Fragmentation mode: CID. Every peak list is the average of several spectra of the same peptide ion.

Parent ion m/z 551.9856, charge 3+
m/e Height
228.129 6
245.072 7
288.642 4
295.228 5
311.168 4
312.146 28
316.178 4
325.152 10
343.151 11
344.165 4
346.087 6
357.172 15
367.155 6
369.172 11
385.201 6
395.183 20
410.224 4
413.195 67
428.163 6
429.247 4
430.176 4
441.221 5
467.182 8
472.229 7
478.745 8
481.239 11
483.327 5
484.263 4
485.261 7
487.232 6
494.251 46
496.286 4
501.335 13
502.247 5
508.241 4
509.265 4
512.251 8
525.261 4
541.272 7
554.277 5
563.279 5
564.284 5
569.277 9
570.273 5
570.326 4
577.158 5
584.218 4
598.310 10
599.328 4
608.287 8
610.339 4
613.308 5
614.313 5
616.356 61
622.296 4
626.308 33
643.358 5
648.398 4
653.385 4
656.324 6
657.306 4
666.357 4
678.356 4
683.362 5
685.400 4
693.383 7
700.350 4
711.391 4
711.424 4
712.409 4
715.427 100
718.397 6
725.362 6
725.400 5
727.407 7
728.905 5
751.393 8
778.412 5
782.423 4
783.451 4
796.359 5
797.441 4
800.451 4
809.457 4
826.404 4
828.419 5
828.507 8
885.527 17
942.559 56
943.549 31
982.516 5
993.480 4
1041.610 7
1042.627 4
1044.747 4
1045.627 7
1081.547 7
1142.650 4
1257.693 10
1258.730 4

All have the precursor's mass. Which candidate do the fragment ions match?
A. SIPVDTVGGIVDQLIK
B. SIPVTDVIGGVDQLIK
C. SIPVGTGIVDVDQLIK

Best fit: A

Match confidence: 99%
What each peak is: 228.129 = int GGI; 312.146 = int PVD; 343.151 = int VDQ; 357.172 = int DQL; 385.201 = int GIVD; 413.195 = int PVDT; 483.327 = y(4)-H2O+; 484.263 = a(5)+; 494.251 = b(5)-H2O+; 501.335 = y(4)+; 512.251 = b(5)+; 569.277 = int PVDTVG; 570.273 = int PVDTVG 13C; 599.328 = y(5)-NH3+; 613.308 = b(6)+; 616.356 = y(5)+; 715.427 = y(6)+; 718.397 = y(14)-H2O++; 727.407 = y(14)++; 751.393 = b(8)-H2O+; 826.404 = b(9)+; 828.507 = y(7)+; 885.527 = y(8)+; 942.559 = y(9)+; 943.549 = y(9)+ 13C; 1041.610 = y(10)+; 1042.627 = y(10)+ 13C; 1142.650 = y(11)+; 1257.693 = y(12)+